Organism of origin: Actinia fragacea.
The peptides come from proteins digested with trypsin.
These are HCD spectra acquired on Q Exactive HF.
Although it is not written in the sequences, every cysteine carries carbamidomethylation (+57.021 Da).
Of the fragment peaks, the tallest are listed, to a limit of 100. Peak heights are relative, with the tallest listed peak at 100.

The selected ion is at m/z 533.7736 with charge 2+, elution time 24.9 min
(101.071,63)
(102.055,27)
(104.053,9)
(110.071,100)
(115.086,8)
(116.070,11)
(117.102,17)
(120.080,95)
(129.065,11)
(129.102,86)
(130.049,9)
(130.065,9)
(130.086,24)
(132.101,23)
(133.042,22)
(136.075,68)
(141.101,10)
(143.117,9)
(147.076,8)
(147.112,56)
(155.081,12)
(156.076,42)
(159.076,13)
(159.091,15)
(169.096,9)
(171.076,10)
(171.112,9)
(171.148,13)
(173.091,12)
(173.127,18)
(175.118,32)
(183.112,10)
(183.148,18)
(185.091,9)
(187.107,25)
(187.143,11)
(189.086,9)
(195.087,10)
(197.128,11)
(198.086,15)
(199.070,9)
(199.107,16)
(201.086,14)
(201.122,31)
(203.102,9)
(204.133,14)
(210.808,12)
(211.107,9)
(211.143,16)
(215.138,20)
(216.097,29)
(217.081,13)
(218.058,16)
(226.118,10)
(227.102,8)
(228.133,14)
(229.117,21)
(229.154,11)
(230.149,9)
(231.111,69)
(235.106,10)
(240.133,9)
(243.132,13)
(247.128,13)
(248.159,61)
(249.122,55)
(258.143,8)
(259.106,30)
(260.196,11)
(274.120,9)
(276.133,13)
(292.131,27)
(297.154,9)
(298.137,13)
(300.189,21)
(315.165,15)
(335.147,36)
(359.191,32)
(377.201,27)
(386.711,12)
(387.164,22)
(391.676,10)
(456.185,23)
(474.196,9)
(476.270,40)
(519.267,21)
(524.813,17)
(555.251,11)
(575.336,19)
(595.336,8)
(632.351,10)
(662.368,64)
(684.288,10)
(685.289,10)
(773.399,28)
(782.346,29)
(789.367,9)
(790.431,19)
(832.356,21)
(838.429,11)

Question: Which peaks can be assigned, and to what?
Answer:
* 147.112 = y1
* 248.159 = y2
* 377.201 = y3
* 476.270 = y4
* 575.336 = y5
* 662.368 = y6
* 790.431 = y7
* 129.102 = y1-H2O
* 130.086 = y1-NH3
* 230.149 = y2-H2O
* 359.191 = y3-H2O
* 773.399 = y7-NH3
* 386.711 = y7-H2O(2+)
* 259.106 = b2-H2O
* 387.164 = b3-H2O
* 474.196 = b4-H2O
* 102.055 = a1
* 249.122 = a2
* 297.154 = internal QSV-H2O
* 315.165 = internal QSV
* 101.071 = imm(Q)
* 120.080 = imm(F)

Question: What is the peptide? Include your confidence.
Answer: EFQSVVETK (0.99)

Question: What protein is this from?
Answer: Trichohyalin-like (LOC116293435, A0A6P8HLV7, Actinia tenebrosa), residues 787 to 795.

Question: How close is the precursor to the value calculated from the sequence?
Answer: The calculated m/z is 533.7744, so the error is -1.5 ppm.

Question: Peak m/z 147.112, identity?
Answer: The peak at m/z 147.112 is the ion y1, which here means the last residue (K), charge 1+.